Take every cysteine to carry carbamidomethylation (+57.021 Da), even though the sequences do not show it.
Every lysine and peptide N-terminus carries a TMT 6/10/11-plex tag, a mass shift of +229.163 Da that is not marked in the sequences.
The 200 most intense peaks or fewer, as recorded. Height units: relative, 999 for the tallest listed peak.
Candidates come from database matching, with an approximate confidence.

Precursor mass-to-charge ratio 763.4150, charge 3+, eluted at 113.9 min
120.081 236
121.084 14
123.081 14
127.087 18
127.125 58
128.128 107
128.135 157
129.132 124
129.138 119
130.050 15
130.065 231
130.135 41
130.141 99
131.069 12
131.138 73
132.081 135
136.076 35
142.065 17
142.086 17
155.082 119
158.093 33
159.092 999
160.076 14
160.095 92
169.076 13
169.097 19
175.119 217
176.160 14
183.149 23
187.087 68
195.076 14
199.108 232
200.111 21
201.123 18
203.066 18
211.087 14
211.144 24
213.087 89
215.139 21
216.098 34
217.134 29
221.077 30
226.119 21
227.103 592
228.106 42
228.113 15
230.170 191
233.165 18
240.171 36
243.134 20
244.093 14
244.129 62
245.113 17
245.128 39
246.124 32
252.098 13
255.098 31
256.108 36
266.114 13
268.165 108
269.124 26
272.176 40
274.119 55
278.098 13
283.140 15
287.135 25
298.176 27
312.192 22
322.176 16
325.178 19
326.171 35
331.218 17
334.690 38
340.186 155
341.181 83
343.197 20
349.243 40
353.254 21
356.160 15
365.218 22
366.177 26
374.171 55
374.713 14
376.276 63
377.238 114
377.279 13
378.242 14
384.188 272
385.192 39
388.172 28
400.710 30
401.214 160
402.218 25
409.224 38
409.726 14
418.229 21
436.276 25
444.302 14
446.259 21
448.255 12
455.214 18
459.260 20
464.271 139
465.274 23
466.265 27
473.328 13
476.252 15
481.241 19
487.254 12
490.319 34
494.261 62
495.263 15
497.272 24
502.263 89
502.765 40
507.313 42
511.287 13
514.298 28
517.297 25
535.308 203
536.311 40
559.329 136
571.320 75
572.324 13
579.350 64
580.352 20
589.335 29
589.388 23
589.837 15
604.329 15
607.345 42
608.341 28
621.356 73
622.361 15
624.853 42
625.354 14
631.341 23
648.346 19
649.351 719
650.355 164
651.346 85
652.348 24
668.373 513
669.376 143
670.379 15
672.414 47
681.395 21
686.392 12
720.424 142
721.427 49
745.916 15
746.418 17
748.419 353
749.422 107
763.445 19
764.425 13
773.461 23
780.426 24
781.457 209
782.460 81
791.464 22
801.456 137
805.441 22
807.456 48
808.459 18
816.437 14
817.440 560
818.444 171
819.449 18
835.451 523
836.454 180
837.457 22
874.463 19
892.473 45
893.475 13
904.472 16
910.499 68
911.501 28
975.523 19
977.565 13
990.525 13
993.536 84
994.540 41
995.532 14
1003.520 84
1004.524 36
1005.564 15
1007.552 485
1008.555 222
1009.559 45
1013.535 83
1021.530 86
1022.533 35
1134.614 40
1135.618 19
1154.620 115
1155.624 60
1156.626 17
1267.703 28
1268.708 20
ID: FSANVSWLFPELPGLPER
Est. probability: 0.99
Modifications: only the fixed ones
Monoisotopic mass: 2287.2204 Da
Explained intensity: 80%
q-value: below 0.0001
From protein: Putative hydroxypyruvate isomerase (Hyi, Q8R1F5)
Position in protein: 6-23
Species: Mus musculus
Labelled peaks:
159.09: immonium W
649.35: b4
227.10: internal PE
817.44: b6-18
835.45: b6
668.37: y6
1007.55: y9
748.42: b5
384.19: y3-17
120.08: immonium F
199.11: internal PE-28
1008.56: y9+i
175.12: y1
781.46: y7
535.31: b3
230.17: whole tag
836.45: b6+i
818.44: b6-18+i
650.36: b4+i
401.21: y3
128.14: reporter
340.19: internal PEL
669.38: y6+i
720.42: a5
464.27: b2
129.13: reporter
155.08: internal PG
129.14: reporter
1154.62: y10
377.24: b1
268.17: internal LPG
128.13: reporter
749.42: b5+i
130.14: reporter
160.10: immonium W+i
1021.53: b7
651.35: y6-17
993.54: a7
1003.52: b7-18
782.46: y7+i
571.32: y5
621.36: a4
131.14: reporter
910.50: y8
494.26: internal PELPG
1155.62: y10+i
127.13: reporter
374.17: internal FPE
274.12: internal SW
721.43: a5+i
807.46: a6
1009.56: y9+2i
507.31: a3
228.11: internal PE+i
607.35: internal PELPGL
130.14: reporter
994.54: a7+i
1134.61: b8
536.31: b3+i
349.24: a1
245.13: internal FP
385.19: y3-17+i
334.69: y6^2
1004.52: b7-18+i
256.11: internal SW-18
1022.53: b7+i
158.09: y1-17
246.12: internal SW-28
217.13: internal FP-28
911.50: y8+i
514.30: y4
1267.70: y11
287.14: y2-17
517.30: b3-18
402.22: y3+i
436.28: a2
497.27: y4-17
211.14: internal LP
652.35: y6-17+i
465.27: b2+i
183.15: internal LP-28
631.34: b4-18
837.46: b6+2i
365.22: internal PGLP
215.14: internal EL-28
200.11: internal PE-28+i
446.26: b2-18
243.13: internal EL
1268.71: y11+i
1135.62: b8+i
819.45: b6-18+2i
808.46: a6+i
127.09: internal PG-28
1156.63: y10+2i
904.47: y16-17^2
322.18: internal PEL-18
622.36: a4+i
495.26: internal PELPG+i
356.16: internal FPE-18
670.38: y6+2i
121.08: immonium F+i
378.24: b1+i
990.53: y9-17
572.32: y5+i
487.25: internal LFPE

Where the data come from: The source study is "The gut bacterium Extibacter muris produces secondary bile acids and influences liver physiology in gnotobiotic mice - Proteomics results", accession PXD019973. Organism(s): Mus musculus. Experimental condition: material: liver. The proteins underwent trypsin digestion. Which instrument? Q Exactive HF.